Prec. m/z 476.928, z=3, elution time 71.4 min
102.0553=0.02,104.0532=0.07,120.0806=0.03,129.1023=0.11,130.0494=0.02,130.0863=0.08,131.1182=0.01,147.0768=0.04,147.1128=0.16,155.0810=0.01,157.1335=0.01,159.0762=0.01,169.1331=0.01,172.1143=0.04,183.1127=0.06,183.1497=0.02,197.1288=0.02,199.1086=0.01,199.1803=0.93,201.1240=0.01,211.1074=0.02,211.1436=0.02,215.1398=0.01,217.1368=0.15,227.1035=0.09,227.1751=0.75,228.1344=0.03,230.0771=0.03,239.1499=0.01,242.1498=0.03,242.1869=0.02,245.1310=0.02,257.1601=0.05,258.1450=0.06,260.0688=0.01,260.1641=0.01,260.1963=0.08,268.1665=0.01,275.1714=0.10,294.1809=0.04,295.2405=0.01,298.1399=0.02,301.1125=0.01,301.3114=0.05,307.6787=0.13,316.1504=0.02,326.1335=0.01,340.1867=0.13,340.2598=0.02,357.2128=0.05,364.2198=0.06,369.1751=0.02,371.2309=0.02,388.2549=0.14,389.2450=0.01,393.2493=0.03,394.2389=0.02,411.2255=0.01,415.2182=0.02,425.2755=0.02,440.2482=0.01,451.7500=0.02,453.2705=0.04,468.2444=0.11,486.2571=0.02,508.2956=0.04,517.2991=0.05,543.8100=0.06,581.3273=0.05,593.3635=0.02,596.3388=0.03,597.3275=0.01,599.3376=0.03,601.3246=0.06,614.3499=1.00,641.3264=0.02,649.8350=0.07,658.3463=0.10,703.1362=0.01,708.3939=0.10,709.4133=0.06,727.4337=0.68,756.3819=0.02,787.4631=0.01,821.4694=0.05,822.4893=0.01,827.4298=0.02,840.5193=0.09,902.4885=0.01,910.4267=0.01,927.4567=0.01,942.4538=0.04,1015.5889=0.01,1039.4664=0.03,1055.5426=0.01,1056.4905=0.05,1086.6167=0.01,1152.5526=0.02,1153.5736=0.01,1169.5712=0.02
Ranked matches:
1) LNDALDRLEELK (99%)
Mods: none | Chemical formula: C61H105N17O22 | Theoretical neutral mass: 1427.7620 Da | Intensity explained: 30%
Annotated peaks:
imm E	102.0553
y_1-H2O	129.1023
y_1-NH3	130.0863
y_1	147.1128
b_2-NH3	211.1074
b_2	228.1344
y_2-H2O	242.1869
y_2	260.1963
internal NDA	301.1125
y_5-NH3++	307.6787
b_3-NH3	326.1335
y_3-H2O	371.2309
y_3	389.2450
y_6++	394.2389
y_7++	451.7500
y_8++	508.2956
y_9++	543.8100
y_10++	601.3246
y_5-NH3	614.3499
y_11-NH3++	649.8350
y_11++	658.3463
y_6	787.4631
y_7	902.4885
y_8	1015.5889
y_9	1086.6167
b_10-NH3	1152.5526
b_10	1169.5712

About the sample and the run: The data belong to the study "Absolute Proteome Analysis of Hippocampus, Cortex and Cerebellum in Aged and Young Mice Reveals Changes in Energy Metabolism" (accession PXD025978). The origin of the sample is Mus musculus. Recorded for this sample: strain: C57BL/10J; extract: SDS lysate, MED FASP LysC and trypsin digest. Cleaved with trypsin. The measurements used Q Exactive HF as the mass spectrometer and HCD for fragmentation.